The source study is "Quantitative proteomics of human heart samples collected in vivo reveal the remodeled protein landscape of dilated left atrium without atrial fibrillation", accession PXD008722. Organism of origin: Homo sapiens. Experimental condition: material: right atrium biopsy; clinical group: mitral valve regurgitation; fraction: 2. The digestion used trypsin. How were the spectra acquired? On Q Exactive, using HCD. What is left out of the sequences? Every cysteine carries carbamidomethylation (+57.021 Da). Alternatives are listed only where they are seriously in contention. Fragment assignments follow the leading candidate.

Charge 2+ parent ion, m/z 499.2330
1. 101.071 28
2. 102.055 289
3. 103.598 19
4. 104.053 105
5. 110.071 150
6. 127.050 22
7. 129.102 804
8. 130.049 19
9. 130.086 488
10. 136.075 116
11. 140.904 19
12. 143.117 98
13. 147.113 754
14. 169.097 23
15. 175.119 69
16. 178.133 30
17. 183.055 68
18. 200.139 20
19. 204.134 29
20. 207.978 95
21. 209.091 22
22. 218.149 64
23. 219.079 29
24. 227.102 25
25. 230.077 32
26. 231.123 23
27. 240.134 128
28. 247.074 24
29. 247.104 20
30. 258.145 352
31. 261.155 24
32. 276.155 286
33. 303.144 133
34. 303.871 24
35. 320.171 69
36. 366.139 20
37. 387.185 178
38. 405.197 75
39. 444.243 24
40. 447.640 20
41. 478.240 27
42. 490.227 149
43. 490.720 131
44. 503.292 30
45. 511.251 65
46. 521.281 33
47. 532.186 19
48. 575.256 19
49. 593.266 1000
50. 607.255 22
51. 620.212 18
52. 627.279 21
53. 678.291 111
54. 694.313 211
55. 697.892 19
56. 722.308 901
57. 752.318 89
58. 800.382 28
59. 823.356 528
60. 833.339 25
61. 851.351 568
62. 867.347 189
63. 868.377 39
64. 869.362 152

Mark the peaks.
y1 +K	147.113
y2 +E	276.155
y3 +E	405.197
y5 +SD	607.255
y6 +A	678.291
b2 +YR	320.171
b4 +AS	478.240
b5 +D	593.266
b6 +E	722.308
b7 +E	851.351
y1-H2O	129.102
y1-NH3	130.086
y2-H2O	258.145
y3-H2O	387.185
b2-NH3	303.144
b5-H2O	575.256
b7-H2O	833.339
a6	694.313
a7	823.356
precursor-H2O++	490.227
precursor-NH3++	490.720
imm. E	102.055
imm. Y	136.075

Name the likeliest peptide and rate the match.
YRASDEEK (confidence 0.99)